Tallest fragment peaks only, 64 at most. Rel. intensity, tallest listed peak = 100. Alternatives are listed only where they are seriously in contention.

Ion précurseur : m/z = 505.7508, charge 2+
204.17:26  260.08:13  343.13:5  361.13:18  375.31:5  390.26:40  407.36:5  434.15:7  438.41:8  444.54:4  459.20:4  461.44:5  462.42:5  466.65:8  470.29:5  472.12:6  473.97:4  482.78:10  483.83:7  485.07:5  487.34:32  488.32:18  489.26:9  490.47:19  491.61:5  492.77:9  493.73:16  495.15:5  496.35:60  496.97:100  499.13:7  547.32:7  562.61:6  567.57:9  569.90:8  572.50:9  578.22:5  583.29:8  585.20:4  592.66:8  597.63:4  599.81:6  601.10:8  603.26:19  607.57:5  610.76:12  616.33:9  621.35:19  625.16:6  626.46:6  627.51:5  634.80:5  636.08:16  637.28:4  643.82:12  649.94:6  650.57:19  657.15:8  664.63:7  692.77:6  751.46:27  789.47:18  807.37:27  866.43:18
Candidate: SGDTFLWGK
Estimated probability: 0.99
Modified residues: none
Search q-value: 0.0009
Precursor neutral mass: 1009.487 Da
Residues whose order the peaks leave open: S1-G2, F5-L6, G8-K9
Fragment ions:
m/z 204.17: y2 +GK
m/z 390.26: y3 +W
m/z 751.46: y6 +TFL
m/z 866.43: y7 +D
m/z 260.08: b3 +SGD
m/z 361.13: b4 +T
m/z 621.35: b6 +FL
m/z 807.37: b7 +W
m/z 343.13: b4-H2O
m/z 603.26: b6-H2O
m/z 789.47: b7-H2O
m/z 496.97: prec-H2O++

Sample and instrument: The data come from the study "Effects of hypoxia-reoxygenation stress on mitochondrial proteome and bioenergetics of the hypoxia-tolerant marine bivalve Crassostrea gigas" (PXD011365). The sample comes from Magallana gigas. Sample conditions: material: gill mitochondria. The protease here was trypsin. The spectra were recorded with CID fragmentation. Fragment tolerance: 0.5 m/z.